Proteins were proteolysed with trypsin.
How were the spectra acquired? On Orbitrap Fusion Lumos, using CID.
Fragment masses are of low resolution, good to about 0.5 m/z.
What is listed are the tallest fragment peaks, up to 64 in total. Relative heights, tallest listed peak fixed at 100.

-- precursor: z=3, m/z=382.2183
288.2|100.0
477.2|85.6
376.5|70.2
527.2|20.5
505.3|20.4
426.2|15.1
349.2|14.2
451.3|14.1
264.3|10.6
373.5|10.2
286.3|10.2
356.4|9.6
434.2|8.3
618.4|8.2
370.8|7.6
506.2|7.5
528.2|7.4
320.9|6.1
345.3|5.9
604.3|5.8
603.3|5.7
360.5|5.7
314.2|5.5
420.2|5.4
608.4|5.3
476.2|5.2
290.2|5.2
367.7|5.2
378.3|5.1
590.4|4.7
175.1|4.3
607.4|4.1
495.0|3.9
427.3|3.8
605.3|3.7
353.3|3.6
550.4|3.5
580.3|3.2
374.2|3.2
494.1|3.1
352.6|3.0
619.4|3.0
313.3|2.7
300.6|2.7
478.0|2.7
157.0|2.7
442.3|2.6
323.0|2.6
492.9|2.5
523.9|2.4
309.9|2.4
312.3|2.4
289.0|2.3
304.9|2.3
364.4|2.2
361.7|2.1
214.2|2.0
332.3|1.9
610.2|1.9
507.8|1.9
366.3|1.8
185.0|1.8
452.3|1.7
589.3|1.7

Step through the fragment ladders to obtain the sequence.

Neutral precursor mass: 1143.633 Da, from m/z 382.2183 at charge 3+.

y series read C-terminus first; origin at water plus a proton (19.018):
y1 175.1: +156.1 = R
y3 426.2: +251.1 = a gap consistent with H + N
y4 527.2: +101.0 = T
The gap from the last y ion to the whole peptide (MH+) is 617.4, which corresponds to residues left unassigned

From the N-terminus, the b series, with one proton (1.007) as its origin:
b1 434.2: +433.2 = E with the terminal +304.21
b2 505.3: +71.1 = A
b3 618.4: +113.1 = L/I

From these steps alone: [TMTpro]-EALT{251.1}R. Leu and Ile weigh the same, so both are written L.

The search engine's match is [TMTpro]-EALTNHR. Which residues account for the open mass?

Gap 251.1 -> NH (251.102)
Peptide mass: 1143.632 Da (calculated).

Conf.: secure
Marked peaks:
- a2+, 477.2
- precursor-H2O+++, 376.5
- y4+, 527.2
- b2+, 505.3
- y3+, 426.2
- y4++, 264.3
- y6++, 356.4
- b1+, 434.2
- b3+, 618.4
- b2+ isotope, 506.2
- y4+ isotope, 528.2
- y1+, 175.1
- y3+ isotope, 427.3
- b3+ isotope, 619.4